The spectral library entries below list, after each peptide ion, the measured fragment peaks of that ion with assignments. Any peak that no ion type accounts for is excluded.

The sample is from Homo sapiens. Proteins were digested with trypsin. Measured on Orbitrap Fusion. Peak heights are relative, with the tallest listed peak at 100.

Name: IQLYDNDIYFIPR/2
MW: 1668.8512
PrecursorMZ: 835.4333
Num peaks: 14
120.08 7 imm(F)
136.08 26 imm(Y)
175.12 12 y(1)
225.12 22 b(2)-NH3
242.15 100 b(2)
272.17 46 y(2)
355.24 29 b(3)
385.25 11 y(3)
532.32 14 y(4)
695.39 28 y(5)
808.47 21 y(6)
1152.57 39 y(9)
1315.64 37 y(10)
1428.72 56 y(11)
Estimated confidence: 0.98

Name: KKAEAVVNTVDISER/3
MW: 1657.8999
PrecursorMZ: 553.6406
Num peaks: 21
129.10 24 b(2)++
143.12 6 int(AV-CO)
171.11 6 int(AV)
173.13 12 int(TV-CO)
175.12 13 y(1)
201.12 9 int(TV)
257.20 6 b(2)
314.20 5 b(6)++
391.20 20 y(3)
462.27 7 b(9)-H2O++
471.27 6 b(9)++
504.28 34 y(4)
528.32 6 b(5)
619.31 100 y(5)
627.39 37 b(6)
718.38 30 y(6)
726.46 18 b(7)
819.43 16 y(7)
840.51 10 b(8)
915.47 11 y(8)-H2O
933.47 21 y(8)
Estimated confidence: 0.99

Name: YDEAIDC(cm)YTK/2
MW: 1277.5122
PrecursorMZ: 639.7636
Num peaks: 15
129.10 34 y(1)-H2O
130.09 13 y(1)-NH3
136.08 100 imm(Y)
147.11 21 y(1)
248.16 13 y(2)
251.10 30 a(2)
279.10 44 b(2)
408.14 16 b(3)
572.24 20 y(4)
687.28 25 y(5)
800.35 26 y(6)
871.39 16 y(7)
982.42 11 y(8)-H2O
1000.43 27 y(8)
1115.47 27 y(9)
Estimated confidence: 0.99